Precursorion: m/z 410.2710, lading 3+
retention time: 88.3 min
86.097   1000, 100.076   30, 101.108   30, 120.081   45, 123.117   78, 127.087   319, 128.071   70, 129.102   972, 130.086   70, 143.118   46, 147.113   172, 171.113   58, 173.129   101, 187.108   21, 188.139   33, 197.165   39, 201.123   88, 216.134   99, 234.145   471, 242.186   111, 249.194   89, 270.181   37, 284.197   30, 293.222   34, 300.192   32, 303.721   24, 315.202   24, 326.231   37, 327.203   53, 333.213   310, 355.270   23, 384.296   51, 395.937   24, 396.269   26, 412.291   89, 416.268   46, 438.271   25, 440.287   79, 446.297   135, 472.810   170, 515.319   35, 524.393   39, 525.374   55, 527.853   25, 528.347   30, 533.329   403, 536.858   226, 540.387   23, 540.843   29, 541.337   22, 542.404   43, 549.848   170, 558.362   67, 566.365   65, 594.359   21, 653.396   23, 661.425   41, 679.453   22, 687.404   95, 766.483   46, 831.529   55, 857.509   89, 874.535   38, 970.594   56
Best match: IKLGLK[Carbamyl]SLVSK, probability 85%
Formula: C56H105N15O15 | Measured neutral mass: 1227.791 Da
Peak identities: 86.097 is immonium L/I; 101.108 is immonium K; 129.102 is y1-H2O; 130.086 is y1-NH3; 143.118 is internal-LG-CO; 147.113 is y1; 171.113 is internal-LG; 173.129 is internal-SL-CO; 187.108 is internal-VS; 201.123 is internal-SL; 216.134 is y2-H2O; 234.145 is y2; 242.186 is b2; 284.197 is internal-LGL; 300.192 is internal-SLV; 315.202 is y3-H2O; 333.213 is y3; 355.270 is b3; 384.296 is a4; 412.291 is b4; 440.287 is b8-NH3++; 446.297 is y4; 515.319 is y5-H2O; 525.374 is b5; 533.329 is y5; 549.848 is y10-NH3++; 558.362 is y10++; 679.453 is b6-NH3; 687.404 is y6-NH3; 766.483 is b7-NH3; 857.509 is y8-NH3; 874.535 is y8; 970.594 is y9-NH3

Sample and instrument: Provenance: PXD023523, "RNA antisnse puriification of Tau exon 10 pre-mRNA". Biological source: Homo sapiens. Proteins were cut into peptides with trypsin. Instrument used: Q Exactive HF. Fragmentation used: HCD.